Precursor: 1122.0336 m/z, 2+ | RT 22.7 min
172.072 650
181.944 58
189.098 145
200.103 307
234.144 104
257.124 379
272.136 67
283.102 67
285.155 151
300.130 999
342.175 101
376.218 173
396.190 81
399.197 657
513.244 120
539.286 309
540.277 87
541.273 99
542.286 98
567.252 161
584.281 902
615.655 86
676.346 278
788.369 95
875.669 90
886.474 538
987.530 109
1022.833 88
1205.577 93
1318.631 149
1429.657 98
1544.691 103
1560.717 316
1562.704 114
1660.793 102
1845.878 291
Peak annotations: y(2) (234.14); y(4) (376.22); y(5) (539.29); y(6) (676.35); y(8) (886.47); y(9) (987.53); y(12) (1318.63); y(14) (1560.72); b(2) (172.07); b(3) (300.13); b(4) (399.20); b(5) (513.24); b(6) (584.28); y(13)-17 (1429.66); b(3)-17 (283.10); b(6)-17 (567.25); a(3) (272.14); internal AQ (200.10); internal VNA (285.16); internal QVN (342.18)
Proposed peptide: (+43.01)-GAQVNAVNQNGC(+57.02)TPLHYAASK
Reliability: 0.99
PTMs: carbamylation on the N-terminus and carbamidomethylation on C12 | Calculated monoisotopic mass: 2242.0549 Da | Explained intensity: 76% | From protein: 26S proteasome non-ATPase regulatory subunit 10 (PSMD10, O75832) | Location: 96-116 | Taxon: Homo sapiens | Measured neutral mass: 2242.053 Da | Order not shown by the fragments: G1-A2, N8-Q9, N10-C12, P14-L15, S20-K21

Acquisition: Organism: Homo sapiens. Experimental condition: material: lung tissue; clinical group: lung squamous cell carcinoma tumor; method: label-free LC-MS/MS, Q Exactive, basic reversed-phase fractionation; fraction: bRPLC fraction 04. Digest: trypsin. Acquired with HCD fragmentation.